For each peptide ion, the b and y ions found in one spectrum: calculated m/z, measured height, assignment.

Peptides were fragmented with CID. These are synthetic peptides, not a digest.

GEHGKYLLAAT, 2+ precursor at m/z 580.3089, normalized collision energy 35
324.1302	2 b3
375.2238	3 y4
381.1517	1 b4
393.2007	2 b7++
418.7475	1 y8++
449.7427	6 b8++
485.2613	21 b9++
487.2769	20 y9++
488.3079	8 y5
509.2467	5 b5
520.7798	100 b10++
551.7982	5 y10++
672.3100	3 b6
785.3940	6 b7
836.4876	5 y8
898.4781	12 b8
969.5153	7 b9

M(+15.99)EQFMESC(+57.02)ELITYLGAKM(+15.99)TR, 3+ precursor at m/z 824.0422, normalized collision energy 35
276.1666	2 y2
277.0853	6 b2
340.1814	3 y6++
405.1439	19 b3
423.2020	5 y3
478.2551	2 y8++
528.7789	4 y9++
551.2970	4 y4
552.2123	14 b4
585.3210	3 y10++
622.3341	5 y5
641.8630	4 y11++
679.3556	8 y6
683.2527	12 b5
706.3843	7 y12++
786.3997	13 y13++
792.4396	24 y7
812.2953	32 b6
829.9156	10 y14++
894.4370	75 y15++
899.3274	1 b7
955.5030	6 y8
1024.4623	12 b17++
1033.4915	100 y17++
1056.5507	11 y9
1059.3580	2 b8
1097.5208	59 y18++
1148.5039	6 b19++
1162.0420	8 y19++
1169.6348	4 y10
1188.4006	1 b9
1414.5687	1 b11

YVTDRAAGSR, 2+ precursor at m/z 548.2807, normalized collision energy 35
175.1190	5 y1
262.1510	1 y2
263.1390	8 b2
309.1775	100 y6++
319.1725	3 y3
364.1867	1 b3
366.6910	3 y7++
390.2096	7 y4
417.2148	7 y8++
461.2467	27 y5
466.7491	6 y9++
479.2137	2 b4
617.3478	3 y6
635.3148	4 b5
706.3519	2 b6
777.3890	6 b7
834.4105	5 b8
921.4424	11 b9

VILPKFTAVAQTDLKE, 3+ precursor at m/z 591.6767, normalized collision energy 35
195.1234	2 y3++
213.1598	13 b2
276.1554	8 y2
326.2438	15 b3
367.1900	2 y6++
389.2395	10 y3
400.2574	1 b7++
402.7085	8 y7++
435.7760	5 b8++
452.2427	4 y8++
485.3102	19 b9++
487.7613	2 y9++
504.2664	11 y4
520.8288	19 b10++
538.2852	4 y10++
551.3915	3 b5
605.3141	16 y5
635.3819	10 b12++
675.8668	1 y12++
692.8954	15 b13++
698.4600	3 b6
724.3932	41 y13++
733.3727	18 y6
749.4374	40 b14++
780.9352	86 y14++
799.5076	2 b7
804.4098	20 y7
813.4849	100 b15++
837.4772	3 y15++
870.5447	11 b8
903.4782	1 y8
969.6132	14 b9
974.5153	2 y9
1040.6503	4 b10

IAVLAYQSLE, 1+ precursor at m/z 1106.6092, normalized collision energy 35
348.1765	2 y3
397.2809	2 b4
468.3181	8 b5
476.2351	3 y4
631.3813	23 b6
639.2985	16 y5
710.3356	4 y6
759.4399	46 b7
823.4196	14 y7
846.4720	71 b8
922.4880	8 y8
959.5560	100 b9
993.5251	7 y9

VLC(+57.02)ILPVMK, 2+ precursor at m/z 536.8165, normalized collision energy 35
213.1598	12 b2
278.1533	1 y2
373.1904	25 b3
430.7403	100 y7++
474.2745	33 y4
486.2745	11 b4
487.2823	9 y8++
587.3585	22 y5
599.3585	19 b5
700.4426	37 y6
795.4797	1 b7
860.4733	61 y7
926.5202	4 b8

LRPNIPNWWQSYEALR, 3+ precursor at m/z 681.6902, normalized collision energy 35
270.1924	10 b2
288.2030	7 y2
359.2401	13 y3
403.2376	3 b7++
433.7220	7 y7++
481.2881	7 b4
488.2827	23 y4
496.2773	40 b8++
526.7616	20 y8++
589.3169	93 b9++
594.3722	67 b5
619.8013	23 y9++
651.3461	47 y5
653.3462	100 b10++
696.8622	23 b11++
725.3491	87 y11++
738.3781	67 y6
778.3939	23 b12++
781.8912	7 y12++
805.4679	20 b7
838.9126	10 y13++
842.9152	20 b13++
866.4366	53 y7
878.4337	30 b14++
887.4390	37 y14++
934.9758	30 b15++
965.4896	10 y15++
991.5472	20 b8
1052.5160	20 y8
1177.6265	10 b9